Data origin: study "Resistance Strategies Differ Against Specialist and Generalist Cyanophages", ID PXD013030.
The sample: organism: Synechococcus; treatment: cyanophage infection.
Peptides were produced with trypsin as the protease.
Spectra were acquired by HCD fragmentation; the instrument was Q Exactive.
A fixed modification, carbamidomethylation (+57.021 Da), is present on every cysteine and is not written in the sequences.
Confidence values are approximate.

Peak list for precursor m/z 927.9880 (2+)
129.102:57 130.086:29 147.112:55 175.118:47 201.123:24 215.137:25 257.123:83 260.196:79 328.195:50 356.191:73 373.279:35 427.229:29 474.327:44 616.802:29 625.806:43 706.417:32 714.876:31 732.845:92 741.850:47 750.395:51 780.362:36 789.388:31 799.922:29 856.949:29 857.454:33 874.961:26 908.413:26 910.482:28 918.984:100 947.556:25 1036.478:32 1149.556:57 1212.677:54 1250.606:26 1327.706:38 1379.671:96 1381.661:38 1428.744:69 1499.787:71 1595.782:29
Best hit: AANVATDHQQLTMTILK
Est. probability: 99%
Modified residues: none
Calculated mass: 1853.9669 Da
Matched intensity: 88%
Termini: one end was not made by the enzyme
Order taken from the database: none
Ions assigned: 129.102 -> y1-H2O+, 130.086 -> y1-NH3+, 147.112 -> y1+, 215.137 -> internal-LT, 257.123 -> b3+, 260.196 -> y2+, 328.195 -> a4+, 356.191 -> b4+, 373.279 -> y3+, 427.229 -> b5+, 474.327 -> y4+, 616.802 -> b12-H2O++, 625.806 -> b12++, 706.417 -> y6+, 714.876 -> y12++, 732.845 -> b14-H2O++, 741.850 -> b14++, 750.395 -> y13++, 780.362 -> b8+, 789.388 -> b15-H2O++, 799.922 -> y14++, 856.949 -> y15++, 857.454 -> y15++ 13C, 908.413 -> b9+, 918.984 -> precursor-H2O++, 947.556 -> y8+, 1036.478 -> b10+, 1149.556 -> b11+, 1212.677 -> y10+, 1250.606 -> b12+, 1327.706 -> y11+, 1381.661 -> b13+, 1428.744 -> y12+, 1499.787 -> y13+, 1595.782 -> b15+